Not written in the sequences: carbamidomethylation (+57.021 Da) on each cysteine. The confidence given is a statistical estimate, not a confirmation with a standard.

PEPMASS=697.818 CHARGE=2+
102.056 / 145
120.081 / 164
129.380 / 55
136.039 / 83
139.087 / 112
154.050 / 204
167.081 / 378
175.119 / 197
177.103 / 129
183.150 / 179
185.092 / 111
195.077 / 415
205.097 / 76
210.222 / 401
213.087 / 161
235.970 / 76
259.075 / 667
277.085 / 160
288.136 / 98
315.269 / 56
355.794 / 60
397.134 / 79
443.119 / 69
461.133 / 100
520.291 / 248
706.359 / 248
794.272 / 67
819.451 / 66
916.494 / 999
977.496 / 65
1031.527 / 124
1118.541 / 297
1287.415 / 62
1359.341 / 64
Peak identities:
  175.119 y1
  520.291 y4
  706.359 y6
  819.451 y7
  916.494 y8
  1031.527 y9
  1118.541 y10
  277.085 b2
  213.087 b2-CH4SO
  259.075 b2-H2O
  461.133 b4-H2O
  102.056 a1
Top hit: (+42.01)-SM(+15.99)SDPIADMLTR
Confidence: near certain
Modified residues: acetylation on the N-terminus and oxidation on M2
Elemental formula: C56H95N15O22S2
Calculated monoisotopic mass: 1393.6218 Da
Matched intensity: 53%
Bonds covered: 7 of 11
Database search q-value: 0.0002
Organism: Cupriavidus necator
Observed mass: 1393.621 Da

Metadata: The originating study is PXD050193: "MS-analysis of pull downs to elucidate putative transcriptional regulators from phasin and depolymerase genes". The sample was obtained from Cupriavidus necator H16. Conditions of this sample: strain: Re2058/pCB113 (derived from H16); material: promoter pull-down eluate from crude protein extract; medium: mineral salts medium with canola oil and urea; treatment: promoter DNA pull-down. Digestion protease: trypsin. Analysis was carried out on Q Exactive HF. Multiply charged fragments may be listed at their singly charged m/z, since the data were charge-deconvoluted.